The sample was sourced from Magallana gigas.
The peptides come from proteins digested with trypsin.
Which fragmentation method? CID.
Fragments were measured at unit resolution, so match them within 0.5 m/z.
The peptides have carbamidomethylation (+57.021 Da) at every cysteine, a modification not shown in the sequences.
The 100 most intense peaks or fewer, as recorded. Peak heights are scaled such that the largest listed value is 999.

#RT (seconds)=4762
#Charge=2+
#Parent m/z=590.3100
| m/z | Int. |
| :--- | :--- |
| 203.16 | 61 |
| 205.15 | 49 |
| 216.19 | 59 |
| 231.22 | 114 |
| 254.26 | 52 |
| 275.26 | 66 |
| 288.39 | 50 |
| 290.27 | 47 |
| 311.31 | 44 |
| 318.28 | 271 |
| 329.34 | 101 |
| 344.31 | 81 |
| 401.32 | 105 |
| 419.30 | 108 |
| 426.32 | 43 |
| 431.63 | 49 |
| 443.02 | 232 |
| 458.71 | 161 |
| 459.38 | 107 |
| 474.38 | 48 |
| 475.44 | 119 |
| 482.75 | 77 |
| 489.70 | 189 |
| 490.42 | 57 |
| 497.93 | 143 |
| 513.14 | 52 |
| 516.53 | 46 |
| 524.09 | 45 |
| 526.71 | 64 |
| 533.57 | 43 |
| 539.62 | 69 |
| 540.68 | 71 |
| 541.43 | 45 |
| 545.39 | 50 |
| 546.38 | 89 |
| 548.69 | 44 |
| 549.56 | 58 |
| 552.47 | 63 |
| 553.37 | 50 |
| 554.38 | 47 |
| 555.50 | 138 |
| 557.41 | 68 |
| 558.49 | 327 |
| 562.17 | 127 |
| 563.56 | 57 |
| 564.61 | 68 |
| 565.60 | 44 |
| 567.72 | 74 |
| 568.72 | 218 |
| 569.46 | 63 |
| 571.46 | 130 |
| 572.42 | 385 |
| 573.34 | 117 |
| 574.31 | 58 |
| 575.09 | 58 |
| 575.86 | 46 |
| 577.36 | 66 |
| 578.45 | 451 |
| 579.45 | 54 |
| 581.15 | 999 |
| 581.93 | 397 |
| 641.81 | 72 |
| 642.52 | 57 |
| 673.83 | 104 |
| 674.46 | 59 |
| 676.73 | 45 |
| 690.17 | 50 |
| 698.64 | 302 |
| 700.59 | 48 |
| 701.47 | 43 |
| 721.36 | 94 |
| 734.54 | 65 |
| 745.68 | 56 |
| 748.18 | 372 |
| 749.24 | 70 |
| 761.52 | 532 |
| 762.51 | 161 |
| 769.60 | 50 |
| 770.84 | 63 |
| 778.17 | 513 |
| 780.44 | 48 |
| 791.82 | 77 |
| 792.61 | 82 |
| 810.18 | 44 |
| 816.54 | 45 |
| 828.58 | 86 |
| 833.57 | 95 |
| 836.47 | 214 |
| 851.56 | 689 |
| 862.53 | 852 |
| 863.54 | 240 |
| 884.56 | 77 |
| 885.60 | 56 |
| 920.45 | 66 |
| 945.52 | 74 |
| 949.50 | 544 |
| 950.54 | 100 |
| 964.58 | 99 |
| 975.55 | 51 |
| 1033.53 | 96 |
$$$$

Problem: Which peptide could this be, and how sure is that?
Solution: M[Oxidation]GITPFQELK - 90%

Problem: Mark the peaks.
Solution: 205.15 is b2+; 290.27 is a3+; 318.28 is b3+; 401.32 is b4-H2O+; 419.30 is b4+; 581.15 is p-H2O++; 761.52 is y6+; 762.51 is y6+ iso1; 862.53 is y7+; 863.54 is y7+ iso1; 920.45 is b8+; 975.55 is y8+; 1033.53 is b9+

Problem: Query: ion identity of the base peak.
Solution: The ion p-H2O++ accounts for m/z 581.15: the whole peptide after loss of water.